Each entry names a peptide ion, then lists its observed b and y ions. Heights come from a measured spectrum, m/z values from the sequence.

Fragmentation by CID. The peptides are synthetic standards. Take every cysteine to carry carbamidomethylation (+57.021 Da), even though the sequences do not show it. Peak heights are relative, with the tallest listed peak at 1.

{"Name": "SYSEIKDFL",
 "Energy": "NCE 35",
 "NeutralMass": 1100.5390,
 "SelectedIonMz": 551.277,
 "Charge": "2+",
 "mz": [851.451,251.103,970.452,522.292,635.376,764.419,485.729,467.177,580.261,823.383,338.135,426.229,279.170,507.761,708.356,394.197,412.195,1014.514,354.682],
 "int": [1.000,0.324,0.315,0.233,0.232,0.136,0.089,0.080,0.080,0.069,0.066,0.051,0.036,0.034,0.025,0.018,0.007,0.001,0.001],
 "ion": ["y7","b2","b8","y4","y5","y6","b8^2","b4","b5","b7","b3","y7^2","y2","y8^2","b6","y3","b7^2","y8","b6^2"]}

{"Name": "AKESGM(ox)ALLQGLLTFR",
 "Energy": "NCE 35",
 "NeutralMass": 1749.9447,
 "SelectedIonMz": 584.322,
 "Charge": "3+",
 "mz": [706.425,536.319,523.271,608.324,664.866,423.235,834.483,459.242,715.390,917.476,804.392,551.782,417.745,649.403,322.187,474.287,566.348,947.567,788.924,402.700,620.271,691.308,668.376,776.414,1102.556,530.829,329.182,1045.535,200.139,325.205,711.892,473.235,346.158,353.716,639.866,416.214,1215.640,175.119,268.663,1131.688,840.461],
 "int": [1.000,0.796,0.767,0.688,0.628,0.621,0.460,0.345,0.318,0.263,0.260,0.225,0.219,0.212,0.206,0.201,0.180,0.134,0.117,0.104,0.080,0.074,0.052,0.032,0.028,0.027,0.026,0.026,0.026,0.021,0.021,0.018,0.016,0.015,0.014,0.009,0.009,0.007,0.006,0.006,0.002],
 "ion": ["y6","y4","b10^2","b12^2","b13^2","y3","y7","b9^2","b14^2","b9","b8","b11^2","y7^2","y5","y2","y8^2","y10^2","y8","b15^2","b8^2","b6","b7","y12^2","y14^2","b11","y9^2","b3","b10","b2","y5^2","y13^2","b5","b7^2","y6^2","y11^2","b4","b12","y1","y4^2","y10","y15^2"]}

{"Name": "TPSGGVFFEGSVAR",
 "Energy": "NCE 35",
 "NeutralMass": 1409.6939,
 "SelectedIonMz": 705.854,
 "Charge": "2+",
 "mz": [912.457,765.389,655.330,618.321,489.278,1212.601,499.251,1125.569,1011.526,793.388,1068.547,646.320,922.430,606.804,432.257,1236.589,400.183,1165.552,246.156,456.732,345.224,286.140,979.452,343.161,563.288,506.267,383.198,534.777,199.108,1066.484,1309.654],
 "int": [1.000,0.444,0.393,0.301,0.280,0.213,0.181,0.170,0.128,0.122,0.120,0.117,0.070,0.068,0.043,0.036,0.034,0.026,0.026,0.023,0.022,0.020,0.019,0.016,0.014,0.011,0.010,0.009,0.008,0.006,0.003],
 "ion": ["y8","y7","y13^2","y6","y5","y12","b6","y11","y9","b8","y10","b7","b9","y12^2","y4","b13","b5","b12","y2","y8^2","y3","b3","b10","b4","y11^2","y9^2","y7^2","y10^2","b2","b11","y13"]}

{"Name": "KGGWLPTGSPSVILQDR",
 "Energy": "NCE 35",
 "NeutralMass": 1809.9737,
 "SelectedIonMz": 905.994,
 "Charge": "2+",
 "mz": [1269.680,542.309,927.526,1382.764,884.462,1071.579,1636.869,1172.627,635.344,1014.558,531.289,644.373,1280.700,841.947,429.224,1167.616,740.409,830.473,1393.784,691.886,797.430,1682.886,743.441,813.436,639.361,418.204,784.925,1521.842,1568.843,584.311,1068.547,981.515,1625.865,464.267,290.146,442.735,491.261,761.425,399.219,536.293],
 "int": [1.000,0.192,0.145,0.089,0.082,0.073,0.059,0.048,0.043,0.043,0.033,0.032,0.030,0.027,0.027,0.026,0.025,0.024,0.019,0.017,0.017,0.012,0.012,0.010,0.010,0.009,0.008,0.007,0.007,0.005,0.004,0.003,0.003,0.003,0.003,0.003,0.002,0.002,0.001,0.001],
 "ion": ["y12","b5","y8","y13","b9","y10","b16","y11","y12^2","y9","y4","y5","b13","y16^2","b4","b12","b7","y7","b14","y13^2","b8","y16","y6","y15^2","b6","y3","y14^2","b15","y14","b12^2","b11","b10","y15","y8^2","y2","b9^2","b10^2","b15^2","b8^2","y10^2"]}

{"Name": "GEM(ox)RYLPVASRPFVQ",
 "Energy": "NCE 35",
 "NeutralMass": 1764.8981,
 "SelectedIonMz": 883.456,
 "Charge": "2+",
 "mz": [790.424,810.422,1000.557,638.827,638.856,1276.647,1276.705,766.355,1113.641,716.907,760.888,490.208,490.266,804.436,733.399,653.271,1033.514,646.367,1120.546,1619.836,962.476,903.505,334.107,557.324,452.256,1432.806,481.742,687.353,432.208,393.213,1373.699,1520.768,517.260],
 "int": [1.000,0.206,0.147,0.086,0.086,0.064,0.064,0.058,0.047,0.045,0.037,0.037,0.037,0.033,0.031,0.021,0.019,0.018,0.016,0.015,0.013,0.008,0.006,0.003,0.003,0.003,0.002,0.002,0.002,0.002,0.002,0.001,0.001],
 "ion": ["y13^2","b14^2","y9","b11^2","y11^2","b11","y11","b6","y10","y12^2","b13^2","b4","y4","y7","y6","b5","b9","y5","b10","b14","b8","y8","b3","y10^2","y8^2","y12","b8^2","b12^2","b7^2","y3","b12","b13","b9^2"]}

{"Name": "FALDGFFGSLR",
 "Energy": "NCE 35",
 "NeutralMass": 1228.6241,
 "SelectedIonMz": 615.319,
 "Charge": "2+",
 "mz": [898.442,506.267,783.415,1011.526,579.325,432.257,447.224,219.113,726.393,651.314,332.197,798.382,1055.520,375.235,541.785,504.245,288.203,855.404,1082.563,942.436,175.119,449.725,392.211],
 "int": [1.000,0.911,0.719,0.632,0.602,0.441,0.350,0.304,0.249,0.158,0.151,0.151,0.106,0.103,0.093,0.076,0.063,0.062,0.051,0.037,0.016,0.016,0.010],
 "ion": ["y8","y9^2","y7","y9","y5","y4","b4","b2","y6","b6","b3","b7","b10","y3","y10^2","b5","y2","b8","y10","b9","y1","y8^2","y7^2"]}

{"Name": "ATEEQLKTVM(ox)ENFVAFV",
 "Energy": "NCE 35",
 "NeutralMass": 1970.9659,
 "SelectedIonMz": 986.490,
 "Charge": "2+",
 "mz": [927.951,854.417,818.898,769.364,800.415,672.320,1276.609,1636.789,1537.720,1147.566,696.372,901.463,1390.652,1000.531,1300.661,972.450,825.414,1172.566,1707.826,1071.518,582.329,435.260,771.405,559.236,336.192,900.448,1413.745,707.376,574.287,650.834,431.177,302.135,1670.846,1541.803,451.235],
 "int": [1.000,0.874,0.426,0.416,0.176,0.169,0.113,0.110,0.090,0.080,0.080,0.076,0.070,0.069,0.050,0.050,0.047,0.046,0.045,0.032,0.031,0.030,0.026,0.025,0.019,0.017,0.016,0.013,0.008,0.007,0.005,0.004,0.002,0.002,0.001],
 "ion": ["b16^2","b15^2","b14^2","b13^2","b7","b6","b11","b14","b13","b10","y6","b8","b12","b9","y11","y8","y7","y10","b15","y9","y5","y4","y13^2","b5","y3","y15^2","y12","y12^2","b10^2","y11^2","b4","b3","y14","y13","b8^2"]}

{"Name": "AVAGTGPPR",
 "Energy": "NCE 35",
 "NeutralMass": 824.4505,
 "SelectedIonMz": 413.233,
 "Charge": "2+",
 "mz": [655.352,426.246,171.113,369.224,400.219,584.315,527.294,457.241,328.180,242.150,272.172,377.714,554.293,175.119,299.171,264.150,651.346],
 "int": [1.000,0.446,0.398,0.387,0.300,0.293,0.160,0.156,0.123,0.122,0.113,0.083,0.077,0.072,0.057,0.022,0.015],
 "ion": ["y7","y4","b2","y3","b5","y6","y5","b6","y7^2","b3","y2","y8^2","b7","y1","b4","y5^2","b8"]}

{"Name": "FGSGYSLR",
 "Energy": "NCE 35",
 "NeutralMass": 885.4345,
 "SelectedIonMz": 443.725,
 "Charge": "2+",
 "mz": [682.352,205.097,595.320,375.235,739.373,538.298,292.129,512.214,341.680,349.151,288.203,175.119,712.330,599.246,370.190,269.653,298.164],
 "int": [1.000,0.424,0.420,0.372,0.350,0.258,0.216,0.120,0.117,0.078,0.052,0.040,0.021,0.013,0.010,0.007,0.001],
 "ion": ["y6","b2","y5","y3","y7","y4","b3","b5","y6^2","b4","y2","y1","b7","b6","y7^2","y4^2","y5^2"]}

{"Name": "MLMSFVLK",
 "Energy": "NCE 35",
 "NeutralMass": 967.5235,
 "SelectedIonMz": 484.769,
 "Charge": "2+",
 "mz": [724.406,245.132,837.490,593.366,376.172,506.334,822.425,419.249,709.341,260.197,463.204,362.707,359.265,147.113,610.273,253.670,297.186],
 "int": [1.000,0.268,0.174,0.166,0.038,0.024,0.016,0.013,0.013,0.012,0.010,0.009,0.008,0.006,0.003,0.001,0.001],
 "ion": ["y6","b2","y7","y5","b3","y4","b7","y7^2","b6","y2","b4","y6^2","y3","y1","b5","y4^2","y5^2"]}

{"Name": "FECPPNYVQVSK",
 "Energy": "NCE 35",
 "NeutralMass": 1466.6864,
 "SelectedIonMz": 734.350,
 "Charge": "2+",
 "mz": [1031.552,596.295,437.149,1191.583,934.499,277.118,516.280,461.272,1234.556,1007.429,560.340,467.753,419.227,1135.488,908.361,333.213,723.404,234.145,660.816,1321.588,534.202,745.297,837.446,631.254,1320.625,362.205],
 "int": [1.000,0.820,0.403,0.075,0.066,0.060,0.053,0.052,0.049,0.045,0.040,0.032,0.026,0.023,0.021,0.020,0.019,0.013,0.013,0.012,0.011,0.008,0.005,0.004,0.002,0.001],
 "ion": ["y9","y10^2","b3","y10","y8","b2","y9^2","y4","b10","b8","y5","y8^2","y7^2","b9","b7","y3","y6","y2","y11^2","b11","b4","b6","y7","b5","y11","y6^2"]}